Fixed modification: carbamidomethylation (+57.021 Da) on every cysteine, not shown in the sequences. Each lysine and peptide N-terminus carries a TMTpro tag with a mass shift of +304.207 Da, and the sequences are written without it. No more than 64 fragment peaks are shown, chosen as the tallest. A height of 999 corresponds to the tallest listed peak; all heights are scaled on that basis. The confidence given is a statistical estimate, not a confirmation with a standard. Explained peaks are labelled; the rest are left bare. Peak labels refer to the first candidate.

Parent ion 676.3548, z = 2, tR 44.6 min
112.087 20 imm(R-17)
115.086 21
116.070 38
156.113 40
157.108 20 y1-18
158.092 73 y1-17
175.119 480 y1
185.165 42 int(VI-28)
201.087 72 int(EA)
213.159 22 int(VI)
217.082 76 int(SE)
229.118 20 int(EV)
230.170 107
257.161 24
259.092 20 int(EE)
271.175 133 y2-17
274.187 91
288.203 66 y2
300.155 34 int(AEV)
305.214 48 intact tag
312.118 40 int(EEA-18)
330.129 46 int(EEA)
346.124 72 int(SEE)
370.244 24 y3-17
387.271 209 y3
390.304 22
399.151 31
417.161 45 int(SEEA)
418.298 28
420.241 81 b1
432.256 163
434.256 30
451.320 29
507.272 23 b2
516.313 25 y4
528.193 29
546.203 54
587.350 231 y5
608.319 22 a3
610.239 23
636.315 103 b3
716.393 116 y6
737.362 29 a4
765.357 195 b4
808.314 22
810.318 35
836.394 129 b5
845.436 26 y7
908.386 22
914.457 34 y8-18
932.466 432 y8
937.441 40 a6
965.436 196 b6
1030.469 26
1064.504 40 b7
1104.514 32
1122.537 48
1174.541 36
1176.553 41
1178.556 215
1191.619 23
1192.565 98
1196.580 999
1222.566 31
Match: DSEEAEVIR (secure, 99%)
Mods: only the fixed ones | Formula: C50[13C]7H95N13[15N]2O22 | Matched intensity: 58% | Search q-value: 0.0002 | From protein: Poly [ADP-ribose] polymerase 1 (Parp1, P11103) | Position in protein: 806-814 | Taxon: Mus musculus

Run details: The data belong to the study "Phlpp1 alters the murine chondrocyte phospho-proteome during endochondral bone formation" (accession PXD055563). Sampled organism(s): Mus musculus. Conditions of this sample: material: chondrocytes; extract: total protein (unenriched); fraction: 01. Digestion of the proteins employed trypsin. Tandem mass spectra were obtained on Orbitrap Fusion Lumos.